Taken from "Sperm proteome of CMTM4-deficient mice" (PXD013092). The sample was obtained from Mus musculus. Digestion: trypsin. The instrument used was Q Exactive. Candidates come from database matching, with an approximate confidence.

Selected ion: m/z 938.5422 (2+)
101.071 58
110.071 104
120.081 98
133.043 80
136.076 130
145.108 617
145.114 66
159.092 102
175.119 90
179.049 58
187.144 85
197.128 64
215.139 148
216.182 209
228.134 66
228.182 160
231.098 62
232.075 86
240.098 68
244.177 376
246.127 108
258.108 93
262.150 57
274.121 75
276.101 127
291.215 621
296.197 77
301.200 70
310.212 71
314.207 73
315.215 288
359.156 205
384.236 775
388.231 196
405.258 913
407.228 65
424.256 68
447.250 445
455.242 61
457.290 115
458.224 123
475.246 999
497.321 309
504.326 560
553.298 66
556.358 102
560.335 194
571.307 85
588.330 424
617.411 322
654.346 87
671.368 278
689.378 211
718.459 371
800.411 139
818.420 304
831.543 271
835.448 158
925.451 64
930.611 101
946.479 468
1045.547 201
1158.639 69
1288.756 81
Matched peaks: 291.22 (y1) | 405.26 (y2) | 504.33 (y3) | 617.41 (y4) | 718.46 (y5) | 831.54 (y6) | 930.61 (y7) | 1288.76 (y10) | 244.18 (b1) | 315.22 (b2) | 475.25 (b3) | 588.33 (b4) | 689.38 (b5) | 818.42 (b6) | 946.48 (b7) | 1045.55 (b8) | 1158.64 (b9) | 388.23 (y2-NH3) | 671.37 (b5-H2O) | 800.41 (b6-H2O) | 216.18 (a1) | 447.25 (a3) | 560.34 (a4) | 187.14 (internal IT-CO) | 197.13 (internal IT-H2O) | 215.14 (internal IT) | 228.13 (internal QV) | 231.10 (internal TE) | 232.08 (internal AC(cam)) | 240.10 (internal EQ-H2O) | 246.13 (internal C(cam)I-CO) | 258.11 (internal EQ) | 274.12 (internal C(cam)I) | 296.20 (internal VLT-H2O) | 314.21 (internal VLT) | 359.16 (internal TEQ) | 458.22 (internal TEQV) | 101.07 (imm Q) | 133.04 (imm C(cam)) | 145.11 (cleaved tag)
Proposed peptide: (itraq4)-VAC(cam)ITEQVLTLVNK(itraq4) [99%]
PTMs: an iTRAQ 4-plex tag on the N-terminus, carbamidomethylation on C3 and an iTRAQ 4-plex tag on K14
Theoretical neutral mass: 1875.0743 Da
Explained intensity: 77%
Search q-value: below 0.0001